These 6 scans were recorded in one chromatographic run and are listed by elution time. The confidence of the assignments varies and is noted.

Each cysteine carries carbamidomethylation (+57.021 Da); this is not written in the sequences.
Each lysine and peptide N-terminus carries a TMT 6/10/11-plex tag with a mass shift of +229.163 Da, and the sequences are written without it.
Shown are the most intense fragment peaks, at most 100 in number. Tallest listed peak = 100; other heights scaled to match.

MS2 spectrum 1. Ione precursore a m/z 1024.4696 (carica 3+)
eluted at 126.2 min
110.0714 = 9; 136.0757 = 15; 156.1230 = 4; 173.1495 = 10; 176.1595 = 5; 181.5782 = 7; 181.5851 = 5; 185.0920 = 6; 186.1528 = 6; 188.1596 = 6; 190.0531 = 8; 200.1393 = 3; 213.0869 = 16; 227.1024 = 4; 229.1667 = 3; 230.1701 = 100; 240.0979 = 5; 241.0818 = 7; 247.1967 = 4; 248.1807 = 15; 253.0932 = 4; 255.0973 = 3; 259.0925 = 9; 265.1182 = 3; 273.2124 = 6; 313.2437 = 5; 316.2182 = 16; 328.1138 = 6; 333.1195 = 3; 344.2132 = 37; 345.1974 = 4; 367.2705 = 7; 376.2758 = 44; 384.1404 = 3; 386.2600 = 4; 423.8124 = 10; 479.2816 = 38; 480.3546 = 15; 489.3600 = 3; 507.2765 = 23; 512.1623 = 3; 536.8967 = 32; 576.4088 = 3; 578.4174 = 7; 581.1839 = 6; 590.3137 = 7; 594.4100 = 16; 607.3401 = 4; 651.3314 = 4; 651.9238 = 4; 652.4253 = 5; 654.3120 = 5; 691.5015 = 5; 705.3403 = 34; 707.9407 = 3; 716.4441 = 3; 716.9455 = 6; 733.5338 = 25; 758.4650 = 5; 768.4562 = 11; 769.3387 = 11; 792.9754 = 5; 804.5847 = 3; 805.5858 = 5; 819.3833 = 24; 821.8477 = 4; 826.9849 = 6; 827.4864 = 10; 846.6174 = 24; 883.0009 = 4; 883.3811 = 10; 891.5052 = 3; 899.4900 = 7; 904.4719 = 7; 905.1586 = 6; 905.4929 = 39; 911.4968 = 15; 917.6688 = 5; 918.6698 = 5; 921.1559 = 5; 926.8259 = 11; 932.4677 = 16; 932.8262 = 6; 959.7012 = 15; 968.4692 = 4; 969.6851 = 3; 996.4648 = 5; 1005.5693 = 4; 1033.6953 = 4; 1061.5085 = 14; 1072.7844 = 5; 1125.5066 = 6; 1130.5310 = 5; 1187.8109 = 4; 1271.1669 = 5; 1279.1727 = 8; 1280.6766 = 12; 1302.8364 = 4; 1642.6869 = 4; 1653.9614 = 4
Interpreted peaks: y(1) +K 376.2758; y(2) +K 733.5338; y(2)^2 367.2705; y(3) +I 846.6174; y(3)^2 423.8124; y(4) +I 959.7012; y(4)^2 480.3546; y(5) +I 1072.7844; y(5)^2 536.8967; y(6) +D 1187.8109; y(6)^2 594.4100; y(7) +D 1302.8364; y(7)^2 651.9238; y(8)^2 +E 716.4441; b(1) +N 344.2132; b(2) +Y 507.2765; b(3) +M(+15.99) 654.3120; b(4) +D 769.3387; b(5) +N 883.3811; b(6) +L 996.4648; b(7) +E 1125.5066; b(3)-64 590.3137; b(4)-64 705.3403; b(5)-64 819.3833; b(6)-64 932.4677; b(7)-64 1061.5085; a(1) 316.2182; a(2) 479.2816; a(6) 968.4692; immonium Y 136.0757; whole tag 230.1701; y(7)^2 isotope 652.4253
Top hit: NYM(+15.99)DNLES(+79.97)S(+79.97)T(+79.97)EDDIIIKK (98%)
PTMs: oxidation on M3, phosphorylation on S8, phosphorylation on S9 and phosphorylation on T10 | Bonds covered: 15 of 17 | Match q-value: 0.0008 | Protein match: DNA mismatch repair protein (PF3D7_0505500, Q8I447) | Organism: Plasmodium falciparum

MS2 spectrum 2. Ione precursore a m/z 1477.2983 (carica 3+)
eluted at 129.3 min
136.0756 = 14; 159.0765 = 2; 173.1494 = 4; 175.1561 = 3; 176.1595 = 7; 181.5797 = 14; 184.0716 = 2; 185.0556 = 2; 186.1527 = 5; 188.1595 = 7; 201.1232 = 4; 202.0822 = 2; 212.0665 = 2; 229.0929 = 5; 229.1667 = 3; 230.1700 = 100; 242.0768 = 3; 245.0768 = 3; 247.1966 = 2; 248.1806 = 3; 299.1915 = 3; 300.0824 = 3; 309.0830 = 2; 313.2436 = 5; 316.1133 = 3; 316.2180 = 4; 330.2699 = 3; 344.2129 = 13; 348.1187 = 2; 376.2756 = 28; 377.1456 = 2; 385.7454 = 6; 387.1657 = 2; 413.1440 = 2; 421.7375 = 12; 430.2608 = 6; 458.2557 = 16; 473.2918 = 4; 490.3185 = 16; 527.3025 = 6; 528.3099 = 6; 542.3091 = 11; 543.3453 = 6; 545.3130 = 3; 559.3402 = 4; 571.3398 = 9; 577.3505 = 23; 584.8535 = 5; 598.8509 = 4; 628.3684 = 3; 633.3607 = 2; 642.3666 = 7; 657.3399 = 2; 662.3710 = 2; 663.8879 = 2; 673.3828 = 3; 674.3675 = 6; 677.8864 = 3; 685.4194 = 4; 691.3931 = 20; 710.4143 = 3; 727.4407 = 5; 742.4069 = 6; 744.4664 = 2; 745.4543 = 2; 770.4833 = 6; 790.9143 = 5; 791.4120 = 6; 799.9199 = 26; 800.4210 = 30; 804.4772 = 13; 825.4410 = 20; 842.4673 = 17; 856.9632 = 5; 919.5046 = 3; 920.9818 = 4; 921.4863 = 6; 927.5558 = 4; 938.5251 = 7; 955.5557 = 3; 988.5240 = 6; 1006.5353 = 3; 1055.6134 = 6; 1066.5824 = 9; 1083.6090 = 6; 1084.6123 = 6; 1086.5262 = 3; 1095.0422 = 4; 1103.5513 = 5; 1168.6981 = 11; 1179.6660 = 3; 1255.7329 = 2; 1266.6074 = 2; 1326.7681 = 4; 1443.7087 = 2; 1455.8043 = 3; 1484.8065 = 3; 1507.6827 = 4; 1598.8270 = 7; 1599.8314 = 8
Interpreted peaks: y(1) +K 376.2756; y(2) +N 490.3185; y(3) +S 577.3505; y(4) +N 691.3931; y(5) +I 804.4772; y(6) +D 919.5046; b(1) +N 344.2129; b(2) +N 458.2557; b(3) +I 571.3398; b(4) +R 727.4407; b(5) +D 842.4673; b(5)^2 421.7375; b(6) +I 955.5557; b(7) +Q 1083.6090; b(7)^2 542.3091; b(8)^2 +I 598.8509; b(9)^2 +S 642.3666; b(10)^2 +A 677.8864; b(11)^2 +E 742.4069; b(12) +D 1598.8270; b(12)^2 799.9199; b(14)^2 +LE 920.9818; y(2)-17 473.2918; y(3)-18 559.3402; y(4)-18 673.3828; y(4)-17 674.3675; y(7)-98 988.5240; y(8)-98 1103.5513; y(9)-98 1266.6074; b(4)-17 710.4143; b(5)-17 825.4410; b(6)-17 938.5251; b(7)-17 1066.5824; b(8)-17 1179.6660; b(9)-18^2 633.3607; b(12)-18^2 790.9143; b(12)-17^2 791.4120; a(1) 316.2180; a(2) 430.2608; a(3) 543.3453; a(6) 927.5558; a(7) 1055.6134; internal SA 159.0765; internal NS-18 184.0716; internal IS 201.1232; internal NS 202.0822; internal NN 229.0929; internal ED 245.0768; internal AED 316.1133; immonium Y 136.0756; whole tag 230.1700; b(12)^2 isotope 800.4210; b(14)^2 isotope 921.4863; b(7) isotope 1084.6123; b(12) isotope 1599.8314
Top hit: NNIRDIQISAEDLEYS(+79.97)DNNNVDS(+79.97)GYDS(+79.97)DINSNK (40%) / NNIRDIQISAEDLEY(+79.97)SDNNNVDS(+79.97)GYDS(+79.97)DINSNK (25%) / NNIRDIQISAEDLEY(+79.97)S(+79.97)DNNNVDSGYDS(+79.97)DINSNK (15%) / NNIRDIQISAEDLEYSDNNNVDS(+79.97)GY(+79.97)DS(+79.97)DINSNK (5%)

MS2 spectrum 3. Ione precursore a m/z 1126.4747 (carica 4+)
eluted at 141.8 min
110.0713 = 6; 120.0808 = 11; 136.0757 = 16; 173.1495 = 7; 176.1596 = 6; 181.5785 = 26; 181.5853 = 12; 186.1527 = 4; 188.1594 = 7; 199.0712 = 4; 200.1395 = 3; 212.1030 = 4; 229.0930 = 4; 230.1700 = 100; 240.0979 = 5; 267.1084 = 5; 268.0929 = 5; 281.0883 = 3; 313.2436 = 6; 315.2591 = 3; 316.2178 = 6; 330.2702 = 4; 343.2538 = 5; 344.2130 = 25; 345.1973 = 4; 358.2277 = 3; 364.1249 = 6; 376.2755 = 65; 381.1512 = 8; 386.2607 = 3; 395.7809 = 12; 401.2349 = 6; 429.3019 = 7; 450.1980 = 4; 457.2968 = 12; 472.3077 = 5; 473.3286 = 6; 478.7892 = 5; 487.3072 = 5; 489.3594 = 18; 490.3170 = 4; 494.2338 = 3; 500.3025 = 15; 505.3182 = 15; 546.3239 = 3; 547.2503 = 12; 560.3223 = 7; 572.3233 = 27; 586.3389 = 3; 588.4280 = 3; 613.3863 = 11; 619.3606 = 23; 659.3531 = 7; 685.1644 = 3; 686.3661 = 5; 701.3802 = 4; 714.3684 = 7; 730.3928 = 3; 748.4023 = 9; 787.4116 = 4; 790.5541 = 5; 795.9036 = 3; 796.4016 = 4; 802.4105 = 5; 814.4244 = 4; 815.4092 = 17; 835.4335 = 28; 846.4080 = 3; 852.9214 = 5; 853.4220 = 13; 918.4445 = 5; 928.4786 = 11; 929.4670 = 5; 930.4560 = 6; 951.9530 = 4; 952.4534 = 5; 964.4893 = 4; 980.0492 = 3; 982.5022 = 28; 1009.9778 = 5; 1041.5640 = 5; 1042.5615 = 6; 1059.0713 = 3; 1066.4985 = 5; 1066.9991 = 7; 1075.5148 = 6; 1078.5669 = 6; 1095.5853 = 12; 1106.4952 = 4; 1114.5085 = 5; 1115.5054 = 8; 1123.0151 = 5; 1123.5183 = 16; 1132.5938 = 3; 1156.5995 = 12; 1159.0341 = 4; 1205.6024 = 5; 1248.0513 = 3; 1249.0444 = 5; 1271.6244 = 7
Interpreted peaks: y(1) +K 376.2755; y(2) +E 505.3182; y(3) +N 619.3606; y(4) +E 748.4023; y(5) +S 835.4335; y(6) +F 982.5022; y(7) +L 1095.5853; b(1) +N 344.2130; b(2) +I 457.2968; b(3) +D 572.3233; b(4) +N 686.3661; b(5) +E 815.4092; b(8) +LID 1156.5995; b(9) +D 1271.6244; b(10)^2 +R 714.3684; b(11)^2 +Y 795.9036; b(12)^2 +N 852.9214; y(2)-18 487.3072; y(4)-18 730.3928; y(6)-18 964.4893; y(7)-17 1078.5669; b(14)-98^2 951.9530; b(17)-98^2 1123.0151; a(1) 316.2178; a(2) 429.3019; a(5) 787.4116; internal NN 229.0930; immonium F 120.0808; immonium Y 136.0757; whole tag 230.1700; b(11)^2 isotope 796.4016; b(14)-98^2 isotope 952.4534
Top hit: NIDNELIDDRYNES(+79.97)NNNCS(+79.97)ETS(+79.97)NNLLFSENEK (40%) / NIDNELIDDRYNES(+79.97)NNNCSET(+79.97)S(+79.97)NNLLFSENEK (30%) / NIDNELIDDRYNES(+79.97)NNNCS(+79.97)ET(+79.97)SNNLLFSENEK (25%)
Protein match: Phospholipid-transporting ATPase, putative (PF3D7_1223400, Q8I5I3) | Organism: Plasmodium falciparum

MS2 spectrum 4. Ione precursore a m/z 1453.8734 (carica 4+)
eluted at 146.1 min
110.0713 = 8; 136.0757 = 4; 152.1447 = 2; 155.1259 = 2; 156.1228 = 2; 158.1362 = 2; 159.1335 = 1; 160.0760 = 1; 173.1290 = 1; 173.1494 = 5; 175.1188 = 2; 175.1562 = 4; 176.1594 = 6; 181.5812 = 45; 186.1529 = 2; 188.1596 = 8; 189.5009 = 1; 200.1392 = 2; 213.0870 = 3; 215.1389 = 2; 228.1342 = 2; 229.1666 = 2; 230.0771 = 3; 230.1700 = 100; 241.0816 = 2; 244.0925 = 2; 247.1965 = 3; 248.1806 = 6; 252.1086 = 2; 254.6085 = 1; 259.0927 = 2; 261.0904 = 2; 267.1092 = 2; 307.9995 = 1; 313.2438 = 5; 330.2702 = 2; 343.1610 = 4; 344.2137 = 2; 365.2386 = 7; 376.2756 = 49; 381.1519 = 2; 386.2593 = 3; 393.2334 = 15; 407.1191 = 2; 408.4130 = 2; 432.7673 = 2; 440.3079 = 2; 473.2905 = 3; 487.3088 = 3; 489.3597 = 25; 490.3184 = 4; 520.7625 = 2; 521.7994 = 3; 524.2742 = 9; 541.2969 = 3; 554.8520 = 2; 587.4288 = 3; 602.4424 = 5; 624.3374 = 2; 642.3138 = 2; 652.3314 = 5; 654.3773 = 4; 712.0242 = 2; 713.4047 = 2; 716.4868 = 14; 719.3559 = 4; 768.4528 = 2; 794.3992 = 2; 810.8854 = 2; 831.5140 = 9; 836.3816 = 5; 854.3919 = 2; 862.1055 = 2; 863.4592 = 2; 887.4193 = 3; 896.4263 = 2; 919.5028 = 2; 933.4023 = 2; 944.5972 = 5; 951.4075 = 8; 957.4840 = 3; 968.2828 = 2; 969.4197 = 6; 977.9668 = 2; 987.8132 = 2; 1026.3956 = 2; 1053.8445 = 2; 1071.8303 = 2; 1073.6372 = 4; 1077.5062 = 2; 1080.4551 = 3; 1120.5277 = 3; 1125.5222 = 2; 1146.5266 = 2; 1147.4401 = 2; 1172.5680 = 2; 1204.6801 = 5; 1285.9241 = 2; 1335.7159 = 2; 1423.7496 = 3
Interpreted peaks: -
Top hit: not identified

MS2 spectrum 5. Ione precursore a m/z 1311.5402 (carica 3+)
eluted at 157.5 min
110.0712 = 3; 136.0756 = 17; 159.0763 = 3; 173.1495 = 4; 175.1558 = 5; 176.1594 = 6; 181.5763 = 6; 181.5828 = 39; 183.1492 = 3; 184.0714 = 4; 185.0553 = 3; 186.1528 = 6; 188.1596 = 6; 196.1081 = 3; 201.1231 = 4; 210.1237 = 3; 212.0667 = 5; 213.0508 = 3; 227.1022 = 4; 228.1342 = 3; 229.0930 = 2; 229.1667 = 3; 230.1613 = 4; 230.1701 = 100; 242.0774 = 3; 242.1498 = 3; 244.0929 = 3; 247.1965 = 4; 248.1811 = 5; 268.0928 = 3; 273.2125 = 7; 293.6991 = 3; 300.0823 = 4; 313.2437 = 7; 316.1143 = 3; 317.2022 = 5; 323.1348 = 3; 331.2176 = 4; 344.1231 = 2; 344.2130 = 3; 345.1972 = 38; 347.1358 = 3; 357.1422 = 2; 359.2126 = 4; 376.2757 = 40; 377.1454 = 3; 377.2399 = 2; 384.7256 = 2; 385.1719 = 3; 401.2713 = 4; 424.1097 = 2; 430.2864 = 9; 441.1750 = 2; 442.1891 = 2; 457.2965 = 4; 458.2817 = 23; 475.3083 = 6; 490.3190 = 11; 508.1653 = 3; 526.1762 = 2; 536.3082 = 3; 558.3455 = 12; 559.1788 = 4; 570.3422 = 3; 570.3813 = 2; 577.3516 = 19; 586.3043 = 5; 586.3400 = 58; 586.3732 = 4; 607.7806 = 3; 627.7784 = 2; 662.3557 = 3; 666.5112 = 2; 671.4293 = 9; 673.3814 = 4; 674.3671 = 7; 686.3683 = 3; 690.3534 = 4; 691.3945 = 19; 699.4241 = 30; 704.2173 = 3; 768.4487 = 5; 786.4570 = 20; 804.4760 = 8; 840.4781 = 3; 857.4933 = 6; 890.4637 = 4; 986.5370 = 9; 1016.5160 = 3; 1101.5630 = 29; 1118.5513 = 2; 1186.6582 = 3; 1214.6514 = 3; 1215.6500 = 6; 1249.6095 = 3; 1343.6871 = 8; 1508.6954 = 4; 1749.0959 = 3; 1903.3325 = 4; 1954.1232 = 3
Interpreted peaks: y(1) +K 376.2757; y(2) +N 490.3190; y(3) +S 577.3516; y(4) +N 691.3945; y(5) +I 804.4760; b(1) +D 345.1972; b(2) +I 458.2817; b(3) +Q 586.3400; b(4) +I 699.4241; b(5) +S 786.4570; b(6) +A 857.4933; b(7) +E 986.5370; b(8) +D 1101.5630; b(9) +L 1214.6514; b(10) +E 1343.6871; y(4)-18 673.3814; y(4)-17 674.3671; b(5)-18 768.4487; a(1) 317.2022; a(2) 430.2864; a(3) 558.3455; a(4) 671.4293; a(9) 1186.6582; internal SA 159.0763; internal IS 201.1231; internal IN 228.1342; internal NN 229.0930; internal IQ 242.1498; internal AED 316.1143; internal DNN 344.1231; immonium Y 136.0756; whole tag 230.1701
Top hit: DIQISAEDLEYSDNNNVDS(+79.97)GY(+79.97)DS(+79.97)DINSNK (20%) / DIQISAEDLEYS(+79.97)DNNNVDSGY(+79.97)DS(+79.97)DINSNK (20%) / DIQISAEDLEY(+79.97)SDNNNVDSGY(+79.97)DS(+79.97)DINSNK (15%) / DIQISAEDLEYS(+79.97)DNNNVDS(+79.97)GYDS(+79.97)DINSNK (10%)

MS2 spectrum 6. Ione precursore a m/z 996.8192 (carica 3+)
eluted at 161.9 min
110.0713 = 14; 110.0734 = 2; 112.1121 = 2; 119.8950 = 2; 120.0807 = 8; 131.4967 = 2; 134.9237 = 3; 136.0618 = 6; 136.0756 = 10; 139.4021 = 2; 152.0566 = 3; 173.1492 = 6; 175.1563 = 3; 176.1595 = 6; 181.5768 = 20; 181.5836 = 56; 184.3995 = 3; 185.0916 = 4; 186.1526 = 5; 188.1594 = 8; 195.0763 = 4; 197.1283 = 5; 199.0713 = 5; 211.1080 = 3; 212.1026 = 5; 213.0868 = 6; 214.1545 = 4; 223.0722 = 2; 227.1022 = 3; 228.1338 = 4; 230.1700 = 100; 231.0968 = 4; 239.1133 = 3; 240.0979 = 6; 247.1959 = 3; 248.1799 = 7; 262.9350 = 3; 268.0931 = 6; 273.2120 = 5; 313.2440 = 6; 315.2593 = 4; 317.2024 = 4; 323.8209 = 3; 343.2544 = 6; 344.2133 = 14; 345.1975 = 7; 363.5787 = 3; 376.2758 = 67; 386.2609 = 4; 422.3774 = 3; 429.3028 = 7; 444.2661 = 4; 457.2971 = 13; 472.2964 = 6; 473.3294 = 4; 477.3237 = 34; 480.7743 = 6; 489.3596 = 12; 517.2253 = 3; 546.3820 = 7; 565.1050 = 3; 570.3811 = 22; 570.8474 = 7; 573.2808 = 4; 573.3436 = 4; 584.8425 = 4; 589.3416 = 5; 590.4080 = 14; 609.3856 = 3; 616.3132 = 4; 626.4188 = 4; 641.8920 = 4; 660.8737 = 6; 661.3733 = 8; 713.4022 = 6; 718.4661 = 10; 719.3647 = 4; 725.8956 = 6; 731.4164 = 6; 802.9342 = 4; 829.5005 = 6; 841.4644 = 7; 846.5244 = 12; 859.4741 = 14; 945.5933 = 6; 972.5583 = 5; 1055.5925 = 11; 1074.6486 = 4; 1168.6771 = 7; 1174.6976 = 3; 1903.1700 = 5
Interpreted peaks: y(1) +K 376.2758; y(2) +T 477.3237; y(3) +I 590.4080; y(4) +Q 718.4661; y(5) +Q 846.5244; y(6) +V 945.5933; y(9) +TGA 1174.6976; b(1) +L 343.2544; b(2) +E 472.2964; b(3) +T 573.3436; b(5) +GT 731.4164; b(6) +Q 859.4741; b(7) +L 972.5583; y(5)-17 829.5005; b(5)-18 713.4022; b(6)-18 841.4644; b(8)-98 1055.5925; b(9)-98 1168.6771; a(1) 315.2593; internal GAV 228.1338; whole tag 230.1700
Top hit: LETGTQLT(+79.97)LS(+79.97)T(+79.97)EATGAVQQITK (75%) / LETGTQLT(+79.97)LS(+79.97)TEAT(+79.97)GAVQQITK (10%) / LETGTQLT(+79.97)LST(+79.97)EAT(+79.97)GAVQQITK (10%)
Protein match: Glideosome-associated protein 45 (GAP45, Q8I5I8) | Organism: Plasmodium falciparum

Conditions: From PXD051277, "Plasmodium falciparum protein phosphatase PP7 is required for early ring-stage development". The sample was sourced from Plasmodium falciparum 3D7. Conditions of this sample: strain: 3D7 DiCre PP7-HA:loxP; material: schizonts (saponin-lysed parasite pellet); medium: RPMI 1640 with Albumax II in human erythrocytes; extract: SMOAC phosphopeptide enrichment, basic reversed-phase fractionation; tmt channels: vehicle (DMSO) vs rapamycin-induced PP7 disruption, 5 each; fraction: fraction 4. Enzyme used for proteolysis: trypsin. These are HCD spectra acquired on Orbitrap Eclipse.